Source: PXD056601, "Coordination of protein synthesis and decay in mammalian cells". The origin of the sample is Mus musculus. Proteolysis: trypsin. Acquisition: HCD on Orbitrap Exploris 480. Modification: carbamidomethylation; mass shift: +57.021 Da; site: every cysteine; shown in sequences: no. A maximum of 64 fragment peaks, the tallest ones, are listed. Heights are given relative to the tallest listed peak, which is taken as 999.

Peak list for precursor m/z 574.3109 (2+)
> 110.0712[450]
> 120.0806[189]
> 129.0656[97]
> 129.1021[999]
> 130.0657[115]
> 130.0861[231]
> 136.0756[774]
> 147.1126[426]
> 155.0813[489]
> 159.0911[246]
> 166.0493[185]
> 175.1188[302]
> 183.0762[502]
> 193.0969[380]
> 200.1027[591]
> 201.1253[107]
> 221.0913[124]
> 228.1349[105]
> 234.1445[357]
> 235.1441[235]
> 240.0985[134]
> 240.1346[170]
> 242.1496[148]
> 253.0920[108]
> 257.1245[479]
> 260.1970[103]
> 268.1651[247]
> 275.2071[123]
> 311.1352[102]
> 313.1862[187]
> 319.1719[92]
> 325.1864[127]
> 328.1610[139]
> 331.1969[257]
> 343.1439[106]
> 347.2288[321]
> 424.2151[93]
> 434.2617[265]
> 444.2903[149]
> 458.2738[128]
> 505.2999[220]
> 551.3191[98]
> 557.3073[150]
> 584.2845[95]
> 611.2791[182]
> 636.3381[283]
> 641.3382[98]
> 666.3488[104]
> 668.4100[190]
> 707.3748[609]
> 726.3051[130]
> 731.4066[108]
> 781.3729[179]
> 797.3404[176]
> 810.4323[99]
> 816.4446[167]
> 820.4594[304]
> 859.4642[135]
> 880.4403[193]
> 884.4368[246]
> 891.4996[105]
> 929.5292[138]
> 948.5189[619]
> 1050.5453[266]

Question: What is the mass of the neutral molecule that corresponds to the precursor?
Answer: 1146.607 Da, i.e. (m/z − 1.00728) × 2.

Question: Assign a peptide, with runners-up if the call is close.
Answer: AQGAIAMASISK
How sure: high, 99%

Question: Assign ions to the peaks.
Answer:
- 147.1126: y1
- 234.1445: y2
- 347.2288: y3
- 434.2617: y4
- 505.2999: y5
- 636.3381: y6
- 707.3748: y7
- 820.4594: y8
- 891.4996: y9
- 948.5189: y10
- 200.1027: b2
- 257.1245: b3
- 328.1610: b4
- 129.1021: y1-H2O
- 130.0861: y1-NH3
- 183.0762: b2-NH3
- 240.0985: b3-NH3
- 311.1352: b4-NH3
- 424.2151: b5-NH3
- 242.1496: GAI internal
- 313.1862: GAIA internal